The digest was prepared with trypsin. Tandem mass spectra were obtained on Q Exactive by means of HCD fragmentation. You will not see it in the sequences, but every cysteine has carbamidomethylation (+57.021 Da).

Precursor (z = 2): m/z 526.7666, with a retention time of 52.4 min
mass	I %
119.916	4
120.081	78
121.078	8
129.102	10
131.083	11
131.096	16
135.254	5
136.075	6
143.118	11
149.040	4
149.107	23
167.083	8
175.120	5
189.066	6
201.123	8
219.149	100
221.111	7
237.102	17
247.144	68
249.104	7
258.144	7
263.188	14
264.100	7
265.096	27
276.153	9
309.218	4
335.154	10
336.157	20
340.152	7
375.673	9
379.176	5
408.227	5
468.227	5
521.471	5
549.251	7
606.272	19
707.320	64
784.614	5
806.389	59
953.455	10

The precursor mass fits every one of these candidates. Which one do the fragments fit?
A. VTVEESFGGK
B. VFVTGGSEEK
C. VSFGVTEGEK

Option: B; peptide: VFVTGGSEEK.

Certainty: confident
Peak identities:
a2 219.149
immonium F 120.081
b2 247.144
y7 707.320
y8 806.389
y6 606.272
y9 953.455
y1-H2O 129.102
y2 276.153
internal VT 201.123
y5 549.251
y2-H2O 258.144
y9-H2O++ 468.227